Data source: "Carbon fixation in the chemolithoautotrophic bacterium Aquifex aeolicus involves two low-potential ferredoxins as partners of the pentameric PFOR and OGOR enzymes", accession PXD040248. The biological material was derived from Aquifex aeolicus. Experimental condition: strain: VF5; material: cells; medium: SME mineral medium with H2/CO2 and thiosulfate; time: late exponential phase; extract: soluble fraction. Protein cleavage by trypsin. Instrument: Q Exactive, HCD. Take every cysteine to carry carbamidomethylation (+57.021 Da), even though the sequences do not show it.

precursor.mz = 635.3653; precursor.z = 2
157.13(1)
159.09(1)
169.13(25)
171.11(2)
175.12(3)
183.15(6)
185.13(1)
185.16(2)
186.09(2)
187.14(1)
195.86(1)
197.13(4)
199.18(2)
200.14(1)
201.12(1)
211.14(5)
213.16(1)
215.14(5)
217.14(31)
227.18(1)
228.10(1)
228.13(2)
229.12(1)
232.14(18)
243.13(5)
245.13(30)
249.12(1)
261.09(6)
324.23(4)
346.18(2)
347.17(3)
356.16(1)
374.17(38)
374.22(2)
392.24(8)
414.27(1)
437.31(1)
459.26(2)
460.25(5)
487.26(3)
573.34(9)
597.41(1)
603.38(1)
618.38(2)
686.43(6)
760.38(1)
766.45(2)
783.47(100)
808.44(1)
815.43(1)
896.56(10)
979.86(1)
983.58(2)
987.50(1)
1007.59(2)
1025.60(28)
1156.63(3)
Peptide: LMELPIIIDGR
Estimated confidence: high
Modified residues: none | Share of listed intensity explained: 84% | Backbone bonds with an ion: 10 of 10 | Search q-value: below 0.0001 | Source protein: UDP-glucose 6-dehydrogenase (nsd, O66443) | Location: 406-416 | Taxon: Aquifex aeolicus | Precursor neutral mass: 1268.716 Da | Order taken from the database: none
What each peak is:
157.13(1) "?"
159.09(1) "?"
169.13(25) "?"
171.11(2) "?"
175.12(3) "y1"
183.15(6) "int LP-CO"
185.13(1) "?"
185.16(2) "?"
186.09(2) "?"
187.14(1) "?"
195.86(1) "?"
197.13(4) "?"
199.18(2) "int II-CO"
200.14(1) "?"
201.12(1) "int ID-CO"
211.14(5) "int LP"
213.16(1) "?"
215.14(5) "int EL-CO"
217.14(31) "a2"
227.18(1) "int II"
228.10(1) "?"
228.13(2) "?"
229.12(1) "int ID"
232.14(18) "y2"
243.13(5) "int EL"
245.13(30) "b2"
249.12(1) "?"
261.09(6) "int ME"
324.23(4) "int LPI"
346.18(2) "a3"
347.17(3) "y3"
356.16(1) "?"
374.17(38) "b3"
374.22(2) "?"
392.24(8) "y7(2+)"
414.27(1) "?"
437.31(1) "?"
459.26(2) "a4"
460.25(5) "y4"
487.26(3) "b4"
573.34(9) "y5"
597.41(1) "?"
603.38(1) "?"
618.38(2) "?"
686.43(6) "y6"
760.38(1) "?"
766.45(2) "y7-NH3"
783.47(100) "y7"
808.44(1) "?"
815.43(1) "?"
896.56(10) "y8"
979.86(1) "?"
983.58(2) "?"
987.50(1) "?"
1007.59(2) "y9-H2O"
1025.60(28) "y9"
1156.63(3) "y10"